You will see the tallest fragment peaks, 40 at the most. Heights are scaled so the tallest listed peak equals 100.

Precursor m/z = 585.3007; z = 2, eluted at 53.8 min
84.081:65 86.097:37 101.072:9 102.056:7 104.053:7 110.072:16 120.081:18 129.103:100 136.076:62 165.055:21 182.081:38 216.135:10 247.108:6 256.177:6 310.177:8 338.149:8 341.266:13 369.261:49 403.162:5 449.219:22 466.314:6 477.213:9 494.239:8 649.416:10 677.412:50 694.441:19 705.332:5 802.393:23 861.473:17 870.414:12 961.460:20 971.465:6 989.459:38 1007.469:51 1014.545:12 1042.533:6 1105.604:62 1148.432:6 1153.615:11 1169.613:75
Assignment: M[Oxidation]DAINVLSKY
Probability: 30%
Lower-ranked matches: [Gln->pyro-Glu]-QYQKELSKY [30%]
Peak identities, taking the likeliest candidate:
imm K-NH3: 84.081
imm Y: 136.076
y1: 182.081
imm L/I: 86.097
y2: 310.177
imm M: 104.053

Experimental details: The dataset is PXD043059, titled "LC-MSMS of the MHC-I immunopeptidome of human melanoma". The analysed material came from Homo sapiens. Experimental condition: extract: MHC class I immunoprecipitated peptides. The peptides went into the measurement without being digested by a protease. Acquired on orbitrap.